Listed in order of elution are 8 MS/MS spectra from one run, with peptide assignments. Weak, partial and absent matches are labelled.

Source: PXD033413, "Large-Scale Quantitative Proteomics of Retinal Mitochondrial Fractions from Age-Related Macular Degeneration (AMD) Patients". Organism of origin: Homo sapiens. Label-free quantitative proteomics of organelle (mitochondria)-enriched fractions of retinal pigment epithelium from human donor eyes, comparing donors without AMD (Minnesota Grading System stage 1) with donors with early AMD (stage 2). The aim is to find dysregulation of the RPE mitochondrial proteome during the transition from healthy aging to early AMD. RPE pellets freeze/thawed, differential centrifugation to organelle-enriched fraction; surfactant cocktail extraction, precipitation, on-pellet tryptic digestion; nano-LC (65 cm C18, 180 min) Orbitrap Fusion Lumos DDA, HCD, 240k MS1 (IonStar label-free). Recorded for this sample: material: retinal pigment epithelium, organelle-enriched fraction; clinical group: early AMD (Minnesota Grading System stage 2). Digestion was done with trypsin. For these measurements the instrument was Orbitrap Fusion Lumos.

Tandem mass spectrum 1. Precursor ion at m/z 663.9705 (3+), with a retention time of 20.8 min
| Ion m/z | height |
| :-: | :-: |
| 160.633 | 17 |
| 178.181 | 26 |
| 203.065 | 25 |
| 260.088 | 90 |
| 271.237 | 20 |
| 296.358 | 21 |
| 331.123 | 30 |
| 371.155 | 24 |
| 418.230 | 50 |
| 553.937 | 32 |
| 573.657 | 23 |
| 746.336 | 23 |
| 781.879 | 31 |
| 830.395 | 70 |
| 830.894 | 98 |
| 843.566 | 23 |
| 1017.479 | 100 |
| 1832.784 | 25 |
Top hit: SDGAPASDSK[Carbamidomethyl]PGSSEAAPSSK
How sure: very low
Other possibilities: SDGAPASD[Carbamidomethyl]SKPGSSEAAPSSK (very low)
These differ only in where the modification sits.
Peak identities for the first candidate:
m/z 203.065: b2
m/z 260.088: b3
m/z 331.123: b4
m/z 371.155: int. PASD
m/z 418.230: y4
m/z 746.336: y15^2+
m/z 781.879: y16^2+
m/z 830.395: y17^2+
m/z 830.894: y17^2+ isotope
m/z 1017.479: y11

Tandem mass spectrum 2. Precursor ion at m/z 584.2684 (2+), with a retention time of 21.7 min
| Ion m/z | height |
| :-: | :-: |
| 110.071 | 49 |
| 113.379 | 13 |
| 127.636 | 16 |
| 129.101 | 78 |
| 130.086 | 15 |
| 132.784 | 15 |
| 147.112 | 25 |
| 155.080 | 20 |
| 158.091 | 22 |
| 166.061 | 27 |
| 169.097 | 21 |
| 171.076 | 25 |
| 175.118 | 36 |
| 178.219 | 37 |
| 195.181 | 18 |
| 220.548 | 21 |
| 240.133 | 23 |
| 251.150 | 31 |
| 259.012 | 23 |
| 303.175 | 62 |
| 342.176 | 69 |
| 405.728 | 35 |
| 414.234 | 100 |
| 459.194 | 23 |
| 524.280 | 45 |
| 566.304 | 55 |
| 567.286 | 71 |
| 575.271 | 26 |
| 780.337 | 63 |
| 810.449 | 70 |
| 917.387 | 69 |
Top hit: IHHSGSMDQR
How sure: moderate
Other possibilities: none close
Peak identities:
m/z 110.071: immonium H
m/z 158.091: y1-NH3
m/z 175.118: y1
m/z 251.150: b2
m/z 303.175: y2
m/z 459.194: y8^2+
m/z 575.271: p-H2O^2+
m/z 780.337: y7
m/z 917.387: y8

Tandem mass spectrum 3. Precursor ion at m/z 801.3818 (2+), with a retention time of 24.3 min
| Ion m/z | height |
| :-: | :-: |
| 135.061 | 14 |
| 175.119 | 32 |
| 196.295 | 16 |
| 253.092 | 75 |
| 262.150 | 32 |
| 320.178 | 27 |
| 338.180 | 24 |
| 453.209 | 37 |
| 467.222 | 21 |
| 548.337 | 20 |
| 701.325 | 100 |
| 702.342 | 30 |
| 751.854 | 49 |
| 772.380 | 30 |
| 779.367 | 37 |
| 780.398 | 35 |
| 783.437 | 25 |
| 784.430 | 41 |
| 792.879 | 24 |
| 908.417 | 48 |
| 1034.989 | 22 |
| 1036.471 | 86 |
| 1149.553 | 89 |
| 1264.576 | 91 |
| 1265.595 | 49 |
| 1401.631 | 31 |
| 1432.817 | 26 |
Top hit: VTHDLQEMKEESR
How sure: very high
Other possibilities: none close
Modifications: none
Explained intensity: 70%
Bonds covered: 9 of 12
Residues whose order the peaks leave open: M8-E11
Peak identities:
m/z 175.119: y1
m/z 253.092: int. HD
m/z 262.150: y2
m/z 338.180: b3
m/z 453.209: b4
m/z 467.222: int. THDL
m/z 701.325: y11^2+
m/z 751.854: y12^2+
m/z 779.367: y6
m/z 792.879: p-NH3^2+
m/z 908.417: y7
m/z 1036.471: y8
m/z 1149.553: y9
m/z 1264.576: y10
m/z 1401.631: y11

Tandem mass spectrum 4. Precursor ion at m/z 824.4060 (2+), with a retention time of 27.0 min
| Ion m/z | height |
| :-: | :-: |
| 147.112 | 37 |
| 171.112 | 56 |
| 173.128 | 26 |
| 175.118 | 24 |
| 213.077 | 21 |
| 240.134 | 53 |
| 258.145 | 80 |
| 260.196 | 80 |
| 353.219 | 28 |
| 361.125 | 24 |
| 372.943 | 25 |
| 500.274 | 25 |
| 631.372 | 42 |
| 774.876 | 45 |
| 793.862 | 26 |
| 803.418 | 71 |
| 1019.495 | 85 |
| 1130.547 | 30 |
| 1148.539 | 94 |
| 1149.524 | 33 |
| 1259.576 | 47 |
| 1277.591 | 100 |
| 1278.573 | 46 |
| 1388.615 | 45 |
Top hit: VASLEESEGN[Deamidated]KQDLK
How sure: high
Other possibilities: none close
Modifications: deamidation on N10
Explained intensity: 80%
Bonds covered: 10 of 14
Residues whose order the peaks leave open: S7-E8, G9-N10, K11-D13
Peak identities:
m/z 147.112: y1
m/z 171.112: b2
m/z 240.134: b3-H2O
m/z 258.145: b3
m/z 260.196: y2
m/z 353.219: b4-H2O
m/z 500.274: b5
m/z 631.372: y5
m/z 774.876: y14^2+
m/z 803.418: y7
m/z 1019.495: y9
m/z 1130.547: y10-H2O
m/z 1148.539: y10
m/z 1259.576: y11-H2O
m/z 1277.591: y11
m/z 1388.615: b13

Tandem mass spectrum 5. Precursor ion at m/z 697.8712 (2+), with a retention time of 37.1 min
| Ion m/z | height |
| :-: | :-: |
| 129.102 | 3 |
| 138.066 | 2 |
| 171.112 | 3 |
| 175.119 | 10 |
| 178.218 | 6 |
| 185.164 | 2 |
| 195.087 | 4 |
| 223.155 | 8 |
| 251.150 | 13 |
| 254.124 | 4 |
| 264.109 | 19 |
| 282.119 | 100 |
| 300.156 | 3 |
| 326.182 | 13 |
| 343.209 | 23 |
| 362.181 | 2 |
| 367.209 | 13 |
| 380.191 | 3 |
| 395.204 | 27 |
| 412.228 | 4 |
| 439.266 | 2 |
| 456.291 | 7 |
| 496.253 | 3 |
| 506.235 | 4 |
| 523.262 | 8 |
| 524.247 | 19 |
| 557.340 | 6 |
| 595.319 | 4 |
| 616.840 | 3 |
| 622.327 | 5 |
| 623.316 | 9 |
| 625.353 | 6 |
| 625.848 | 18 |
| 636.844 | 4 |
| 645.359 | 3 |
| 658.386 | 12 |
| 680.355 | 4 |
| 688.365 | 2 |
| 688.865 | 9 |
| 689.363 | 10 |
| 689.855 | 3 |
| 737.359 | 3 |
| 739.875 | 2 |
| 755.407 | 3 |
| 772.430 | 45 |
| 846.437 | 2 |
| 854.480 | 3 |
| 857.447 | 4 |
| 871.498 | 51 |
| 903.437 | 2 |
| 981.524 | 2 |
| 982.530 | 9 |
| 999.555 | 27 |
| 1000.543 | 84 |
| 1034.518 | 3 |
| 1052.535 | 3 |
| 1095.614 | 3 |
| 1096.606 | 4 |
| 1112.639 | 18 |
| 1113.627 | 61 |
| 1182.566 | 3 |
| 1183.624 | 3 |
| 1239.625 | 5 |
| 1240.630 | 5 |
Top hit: SGHLQ[Deamidated]VNTTLPAR
How sure: very high
Other possibilities: none close
Modifications: deamidation on Q5
Explained intensity: 82%
Bonds covered: 10 of 12
Residues whose order the peaks leave open: S1-G2, P11-A12
Peak identities:
m/z 175.119: y1
m/z 195.087: int. GH
m/z 223.155: int. HL-CO
m/z 251.150: int. HL
m/z 254.124: a3
m/z 264.109: b3-H2O
m/z 282.119: b3
m/z 326.182: y3-NH3
m/z 343.209: y3
m/z 367.209: a4
m/z 380.191: int. HLQ[Deamidated]
m/z 395.204: b4
m/z 439.266: y4-NH3
m/z 456.291: y4
m/z 496.253: a5
m/z 506.235: b5-H2O
m/z 524.247: b5
m/z 557.340: y5
m/z 595.319: a6
m/z 616.840: y11-H2O^2+
m/z 623.316: b6
m/z 625.848: y11^2+
m/z 658.386: y6
m/z 688.865: p-H2O^2+
m/z 689.363: p-NH3^2+
m/z 737.359: b7
m/z 755.407: y7-NH3
m/z 772.430: y7
m/z 854.480: y8-NH3
m/z 871.498: y8
m/z 982.530: y9-H2O
m/z 1000.543: y9
m/z 1034.518: b10-H2O
m/z 1052.535: b10
m/z 1095.614: y10-H2O
m/z 1096.606: y10-NH3
m/z 1113.627: y10

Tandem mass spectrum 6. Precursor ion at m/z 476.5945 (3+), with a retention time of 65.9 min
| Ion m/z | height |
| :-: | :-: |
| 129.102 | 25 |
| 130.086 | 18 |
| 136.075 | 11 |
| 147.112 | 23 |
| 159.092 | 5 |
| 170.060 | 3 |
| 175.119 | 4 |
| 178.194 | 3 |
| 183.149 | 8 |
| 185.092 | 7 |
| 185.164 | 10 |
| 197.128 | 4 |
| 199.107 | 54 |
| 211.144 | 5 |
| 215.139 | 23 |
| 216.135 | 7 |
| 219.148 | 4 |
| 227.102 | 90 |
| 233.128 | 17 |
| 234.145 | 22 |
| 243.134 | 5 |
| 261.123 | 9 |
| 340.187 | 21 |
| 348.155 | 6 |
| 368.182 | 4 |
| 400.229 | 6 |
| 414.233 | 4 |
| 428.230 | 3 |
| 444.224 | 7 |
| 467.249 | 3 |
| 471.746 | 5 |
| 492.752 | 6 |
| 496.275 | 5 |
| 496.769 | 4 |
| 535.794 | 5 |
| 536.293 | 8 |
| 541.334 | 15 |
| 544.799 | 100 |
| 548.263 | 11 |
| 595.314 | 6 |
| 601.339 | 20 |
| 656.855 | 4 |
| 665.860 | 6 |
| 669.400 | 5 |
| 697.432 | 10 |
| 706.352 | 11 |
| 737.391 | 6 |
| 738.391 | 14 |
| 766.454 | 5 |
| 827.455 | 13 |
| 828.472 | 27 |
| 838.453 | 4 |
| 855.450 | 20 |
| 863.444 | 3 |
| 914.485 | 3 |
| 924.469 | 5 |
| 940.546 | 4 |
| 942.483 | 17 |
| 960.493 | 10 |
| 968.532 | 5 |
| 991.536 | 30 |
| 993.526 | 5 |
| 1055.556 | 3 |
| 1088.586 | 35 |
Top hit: PELPYMRPPLSK
How sure: very high
Other possibilities: none close
Modifications: none
Explained intensity: 75%
Bonds covered: 10 of 11
Residues whose order the peaks leave open: P9-L10
Peak identities:
m/z 129.102: y1-H2O
m/z 130.086: y1-NH3
m/z 136.075: immonium Y
m/z 147.112: y1
m/z 183.149: int. LP-CO
m/z 199.107: a2
m/z 211.144: int. LP
m/z 215.139: int. EL-CO
m/z 216.135: y2-H2O
m/z 227.102: b2
m/z 233.128: int. PY-CO
m/z 234.145: y2
m/z 243.134: int. EL
m/z 261.123: int. PY
m/z 340.187: b3
m/z 444.224: b7^2+
m/z 492.752: b8^2+
m/z 496.275: y8^2+
m/z 535.794: y9-H2O^2+
m/z 536.293: y9-NH3^2+
m/z 541.334: y5
m/z 544.799: y9^2+
m/z 548.263: int. PYMR
m/z 601.339: y10^2+
m/z 656.855: y11-H2O^2+
m/z 665.860: y11^2+
m/z 697.432: y6
m/z 828.472: y7
m/z 991.536: y8
m/z 1088.586: y9

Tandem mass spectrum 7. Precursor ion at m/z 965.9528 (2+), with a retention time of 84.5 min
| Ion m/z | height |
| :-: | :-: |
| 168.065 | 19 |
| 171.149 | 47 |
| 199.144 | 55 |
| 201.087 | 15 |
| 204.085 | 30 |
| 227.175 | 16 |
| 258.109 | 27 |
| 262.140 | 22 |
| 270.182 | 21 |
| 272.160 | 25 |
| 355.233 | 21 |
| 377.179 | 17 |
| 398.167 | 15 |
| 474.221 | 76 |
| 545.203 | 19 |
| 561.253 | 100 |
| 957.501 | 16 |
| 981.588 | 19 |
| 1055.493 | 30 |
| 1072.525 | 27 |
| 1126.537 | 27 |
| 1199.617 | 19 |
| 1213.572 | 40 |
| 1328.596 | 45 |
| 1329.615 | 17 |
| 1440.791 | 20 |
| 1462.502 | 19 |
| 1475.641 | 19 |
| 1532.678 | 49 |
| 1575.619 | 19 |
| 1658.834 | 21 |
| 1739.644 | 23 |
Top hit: VVAEGFDSAN[Ammonia-loss]GINISPDDK
How sure: very low
Other possibilities: VVAEGFDSANGIN[Ammonia-loss]ISPDDK (very low)
These differ only in where the modification sits.
Peak identities for the first candidate:
m/z 171.149: a2
m/z 199.144: b2
m/z 201.087: int. AE
m/z 258.109: int. AEG
m/z 262.140: y2
m/z 270.182: b3
m/z 474.221: y4
m/z 561.253: y5
m/z 1055.493: y10
m/z 1126.537: y11
m/z 1213.572: y12
m/z 1328.596: y13
m/z 1532.678: y15

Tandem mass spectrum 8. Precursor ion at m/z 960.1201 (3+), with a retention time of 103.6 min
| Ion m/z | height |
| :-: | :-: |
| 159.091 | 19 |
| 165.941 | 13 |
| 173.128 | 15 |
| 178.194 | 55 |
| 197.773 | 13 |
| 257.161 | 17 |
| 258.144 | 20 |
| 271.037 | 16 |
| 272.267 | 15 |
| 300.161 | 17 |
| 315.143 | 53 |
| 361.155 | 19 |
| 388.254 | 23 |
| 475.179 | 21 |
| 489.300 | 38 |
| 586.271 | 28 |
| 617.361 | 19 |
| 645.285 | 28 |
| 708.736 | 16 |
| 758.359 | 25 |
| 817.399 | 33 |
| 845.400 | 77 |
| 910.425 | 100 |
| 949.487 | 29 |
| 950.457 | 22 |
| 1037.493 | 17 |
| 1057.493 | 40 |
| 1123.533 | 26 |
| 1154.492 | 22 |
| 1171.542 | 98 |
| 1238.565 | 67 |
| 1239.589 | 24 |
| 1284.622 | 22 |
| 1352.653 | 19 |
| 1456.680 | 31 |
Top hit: RLLED[Dehydrated]GEDFNLGDALDSSNSMQTIQK
How sure: very low
Other possibilities: RLLEDGED[Dehydrated]FNLGDALDSSNSMQTIQK (very low)
These differ only in where the modification sits.
Peak identities for the first candidate:
m/z 257.161: y2-H2O
m/z 258.144: y2-NH3
m/z 361.155: int. MQT
m/z 388.254: y3
m/z 489.300: y4
m/z 586.271: b10^2+
m/z 617.361: y5
m/z 845.400: y16-H2O^2+
m/z 910.425: b8
m/z 949.487: y8
m/z 1057.493: b9
m/z 1123.533: y10
m/z 1171.542: b10
m/z 1238.565: y11
m/z 1284.622: b11
m/z 1456.680: b13